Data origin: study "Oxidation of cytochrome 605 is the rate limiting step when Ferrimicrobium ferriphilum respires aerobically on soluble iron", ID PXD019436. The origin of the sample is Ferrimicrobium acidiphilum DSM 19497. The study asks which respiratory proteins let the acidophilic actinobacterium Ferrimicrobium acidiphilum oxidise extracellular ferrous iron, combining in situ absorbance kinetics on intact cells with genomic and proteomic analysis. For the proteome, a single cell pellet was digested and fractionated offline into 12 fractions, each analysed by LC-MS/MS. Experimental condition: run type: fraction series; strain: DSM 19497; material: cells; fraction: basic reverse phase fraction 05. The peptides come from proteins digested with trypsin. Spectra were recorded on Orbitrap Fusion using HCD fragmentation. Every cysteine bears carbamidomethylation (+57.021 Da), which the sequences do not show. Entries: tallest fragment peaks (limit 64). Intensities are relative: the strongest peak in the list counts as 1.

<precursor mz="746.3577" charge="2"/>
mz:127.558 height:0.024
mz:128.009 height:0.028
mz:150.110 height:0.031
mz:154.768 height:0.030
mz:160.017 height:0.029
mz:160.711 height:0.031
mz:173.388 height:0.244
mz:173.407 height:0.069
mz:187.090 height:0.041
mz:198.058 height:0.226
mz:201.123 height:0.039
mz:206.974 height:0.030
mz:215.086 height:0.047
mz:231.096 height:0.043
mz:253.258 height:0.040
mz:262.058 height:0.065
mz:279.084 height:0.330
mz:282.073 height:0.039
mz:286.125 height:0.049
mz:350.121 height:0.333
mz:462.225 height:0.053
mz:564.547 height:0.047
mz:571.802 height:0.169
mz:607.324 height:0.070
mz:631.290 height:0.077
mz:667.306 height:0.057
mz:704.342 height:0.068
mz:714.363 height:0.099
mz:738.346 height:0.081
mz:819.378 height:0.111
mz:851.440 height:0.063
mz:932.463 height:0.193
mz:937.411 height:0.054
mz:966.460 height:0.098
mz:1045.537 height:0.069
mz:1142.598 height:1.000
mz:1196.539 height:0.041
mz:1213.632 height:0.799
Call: MM(+15.99)APILDEIAEDK, moderate; M(+15.99)MAPILDEIAEDK, very low
Too few site-determining ions to place the modification firmly.
From protein: Thioredoxin (trxA2, A0A0D8FT52)
Residues: 38-50
Marked peaks for the leading candidate:
462.225,y4
704.342,y6 +EI
819.378,y7 +D
932.463,y8 +L
1045.537,y9 +I
1142.598,y10 +P
571.802,y10++
1213.632,y11 +A
607.324,y11++
279.084,b2 +MM(+15.99)
350.121,b3 +A
215.086,b2-CH4SO
286.125,b3-CH4SO
714.363,parent-CH4SO++